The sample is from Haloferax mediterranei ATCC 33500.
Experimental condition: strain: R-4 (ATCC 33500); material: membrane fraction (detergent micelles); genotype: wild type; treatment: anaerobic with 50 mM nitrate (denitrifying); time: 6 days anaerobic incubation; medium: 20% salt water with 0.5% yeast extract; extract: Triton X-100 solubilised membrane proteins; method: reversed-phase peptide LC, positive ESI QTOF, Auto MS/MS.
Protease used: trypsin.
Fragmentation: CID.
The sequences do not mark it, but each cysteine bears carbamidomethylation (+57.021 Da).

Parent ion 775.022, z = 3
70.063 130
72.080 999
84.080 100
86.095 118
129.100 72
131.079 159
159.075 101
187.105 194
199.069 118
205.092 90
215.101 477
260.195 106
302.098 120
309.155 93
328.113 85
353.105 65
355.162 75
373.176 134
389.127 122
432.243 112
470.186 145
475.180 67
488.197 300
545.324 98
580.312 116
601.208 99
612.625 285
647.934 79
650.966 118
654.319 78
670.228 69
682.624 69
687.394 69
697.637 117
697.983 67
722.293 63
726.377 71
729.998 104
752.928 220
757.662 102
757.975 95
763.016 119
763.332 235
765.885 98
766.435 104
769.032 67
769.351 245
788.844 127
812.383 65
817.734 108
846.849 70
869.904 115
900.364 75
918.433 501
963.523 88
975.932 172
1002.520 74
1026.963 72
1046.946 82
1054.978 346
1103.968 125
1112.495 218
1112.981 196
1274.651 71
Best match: VDGTDPDFSDDEKDEILGDLK
Match confidence: 99%
Also possible: none
Chemical formula: C98H151N23O42
Monoisotopic mass: 2322.0387 Da
Share of listed intensity explained: 58%
Bond coverage: 11 of 20
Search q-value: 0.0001
Species: Haloferax mediterranei
Precursor neutral mass: 2322.044 Da
Stretches of unproven order: G3-T4, F8-D10, E12-I16, G18-D19, L20-K21
Marked peaks:
70.063 130 immonium P
72.080 999 immonium V
84.080 100 immonium K-NH3
86.095 118 immonium L/I
129.100 72 unknown
131.079 159 unknown
159.075 101 internal GT
187.105 194 a2
199.069 118 unknown
205.092 90 unknown
215.101 477 b2
260.195 106 y2
302.098 120 unknown
309.155 93 unknown
328.113 85 internal DPD
353.105 65 unknown
355.162 75 b4-H2O
373.176 134 b4
389.127 122 internal DGTD
432.243 112 y4
470.186 145 b5-H2O
475.180 67 internal DPDF
488.197 300 b5
545.324 98 y5
580.312 116 y10 2+
601.208 99 unknown
612.625 285 unknown
647.934 79 unknown
650.966 118 unknown
654.319 78 unknown
670.228 69 unknown
682.624 69 unknown
687.394 69 unknown
697.637 117 unknown
697.983 67 unknown
722.293 63 unknown
726.377 71 unknown
729.998 104 unknown
752.928 220 unknown
757.662 102 unknown
757.975 95 unknown
763.016 119 unknown
763.332 235 unknown
765.885 98 unknown
766.435 104 unknown
769.032 67 unknown
769.351 245 prec-NH3 3+
788.844 127 unknown
812.383 65 y14 2+
817.734 108 unknown
846.849 70 unknown
869.904 115 y15 2+
900.364 75 unknown
918.433 501 y16 2+
963.523 88 unknown
975.932 172 y17 2+
1002.520 74 unknown
1026.963 72 unknown
1046.946 82 unknown
1054.978 346 y19 2+
1103.968 125 y20-NH3 2+
1112.495 218 y20 2+
1112.981 196 unknown
1274.651 71 y11